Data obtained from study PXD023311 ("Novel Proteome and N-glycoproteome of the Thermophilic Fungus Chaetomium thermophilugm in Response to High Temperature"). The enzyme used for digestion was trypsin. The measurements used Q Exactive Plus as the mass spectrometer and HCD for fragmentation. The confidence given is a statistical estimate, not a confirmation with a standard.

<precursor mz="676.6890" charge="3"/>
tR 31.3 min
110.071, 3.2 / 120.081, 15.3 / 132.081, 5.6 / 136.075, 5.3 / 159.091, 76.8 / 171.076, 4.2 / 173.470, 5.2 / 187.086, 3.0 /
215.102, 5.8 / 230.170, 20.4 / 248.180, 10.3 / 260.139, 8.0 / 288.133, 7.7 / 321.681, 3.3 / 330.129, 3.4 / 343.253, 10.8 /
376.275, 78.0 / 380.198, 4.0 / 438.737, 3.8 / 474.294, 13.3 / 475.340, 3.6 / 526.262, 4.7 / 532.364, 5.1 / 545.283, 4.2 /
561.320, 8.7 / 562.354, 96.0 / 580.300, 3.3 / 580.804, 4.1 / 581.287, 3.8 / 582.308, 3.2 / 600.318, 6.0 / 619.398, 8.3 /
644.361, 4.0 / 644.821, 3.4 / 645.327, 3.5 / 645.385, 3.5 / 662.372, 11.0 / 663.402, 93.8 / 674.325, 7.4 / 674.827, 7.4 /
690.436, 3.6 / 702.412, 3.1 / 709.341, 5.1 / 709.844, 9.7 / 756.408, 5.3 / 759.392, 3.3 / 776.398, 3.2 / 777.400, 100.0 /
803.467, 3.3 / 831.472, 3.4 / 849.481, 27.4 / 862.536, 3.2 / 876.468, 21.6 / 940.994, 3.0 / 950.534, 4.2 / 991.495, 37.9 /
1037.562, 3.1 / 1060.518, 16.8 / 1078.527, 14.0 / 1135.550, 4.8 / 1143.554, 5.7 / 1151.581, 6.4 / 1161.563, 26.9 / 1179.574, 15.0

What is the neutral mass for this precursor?
That works out to 2027.045 Da: (m/z − 1.00728) × 3.

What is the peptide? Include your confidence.
(+229.16)-IMSTDVDSTWTWK(+229.16) - 0.99

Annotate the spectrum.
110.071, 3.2 ? / 120.081, 15.3 ? / 132.081, 5.6 ? / 136.075, 5.3 ? / 159.091, 76.8 imm W / 171.076, 4.2 ? / 173.470, 5.2 ? / 187.086, 3.0 ? /
215.102, 5.8 DV internal / 230.170, 20.4 whole tag / 248.180, 10.3 ? / 260.139, 8.0 TW-CO internal / 288.133, 7.7 TW internal / 321.681, 3.3 ? / 330.129, 3.4 DVD internal / 343.253, 10.8 b1 /
376.275, 78.0 y1 / 380.198, 4.0 ? / 438.737, 3.8 ? / 474.294, 13.3 b2 / 475.340, 3.6 ? / 526.262, 4.7 ? / 532.364, 5.1 ? / 545.283, 4.2 ? /
561.320, 8.7 ? / 562.354, 96.0 y2 / 580.300, 3.3 ? / 580.804, 4.1 ? / 581.287, 3.8 ? / 582.308, 3.2 ? / 600.318, 6.0 ? / 619.398, 8.3 ? /
644.361, 4.0 b4-H2O / 644.821, 3.4 ? / 645.327, 3.5 ? / 645.385, 3.5 y3-H2O / 662.372, 11.0 b4 / 663.402, 93.8 y3 / 674.325, 7.4 ? / 674.827, 7.4 ? /
690.436, 3.6 ? / 702.412, 3.1 ? / 709.341, 5.1 ? / 709.844, 9.7 ? / 756.408, 5.3 ? / 759.392, 3.3 b5-H2O / 776.398, 3.2 ? / 777.400, 100.0 b5 /
803.467, 3.3 ? / 831.472, 3.4 y4-H2O / 849.481, 27.4 y4 / 862.536, 3.2 ? / 876.468, 21.6 b6 / 940.994, 3.0 ? / 950.534, 4.2 y5 / 991.495, 37.9 b7 /
1037.562, 3.1 y6 / 1060.518, 16.8 b8-H2O / 1078.527, 14.0 b8 / 1135.550, 4.8 ? / 1143.554, 5.7 ? / 1151.581, 6.4 a9 / 1161.563, 26.9 b9-H2O / 1179.574, 15.0 b9

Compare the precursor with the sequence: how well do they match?
The mass error is +0.6 ppm, as the calculated m/z is 676.6886.

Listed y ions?
y1, y2, y3, y4, y5 and y6.